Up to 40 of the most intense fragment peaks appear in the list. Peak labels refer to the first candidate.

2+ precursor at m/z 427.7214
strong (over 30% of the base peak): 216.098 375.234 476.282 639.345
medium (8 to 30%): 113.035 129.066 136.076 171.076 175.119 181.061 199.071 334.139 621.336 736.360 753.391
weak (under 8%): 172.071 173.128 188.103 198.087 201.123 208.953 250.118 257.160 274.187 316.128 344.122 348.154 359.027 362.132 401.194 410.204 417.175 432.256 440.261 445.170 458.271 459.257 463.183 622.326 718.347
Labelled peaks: y5 (639.35); y4 (476.28); y3 (375.23); b2 (216.10); y1 (175.12); y6-NH3 (736.36); immonium Y (136.08); b2-NH3 (199.07); y5-H2O (621.34); y6 (753.39); y2 (274.19); b3-NH3 (362.13); b2-H2O (198.09); y2-NH3 (257.16); a2 (188.10); TV internal (201.12); b4-NH3 (463.18); y4-NH3 (459.26); TV-CO internal (173.13); y4-H2O (458.27)
Ranked matches:
  TNYTTVR (confidence 0.99)
Molecular formula: C36H59N11O13 | Calculated monoisotopic mass: 853.4294 Da | Matched intensity: 76% | Bond coverage: 6 of 6 | Source protein: Sulfotransferase 1A2 (SULT1A2, P50226) | Location: 238-244 | Species: Homo sapiens | Observed mass: 853.428 Da | Residues the ladder does not order: none

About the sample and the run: The biological material was derived from Homo sapiens. Precursor fragmentation: HCD.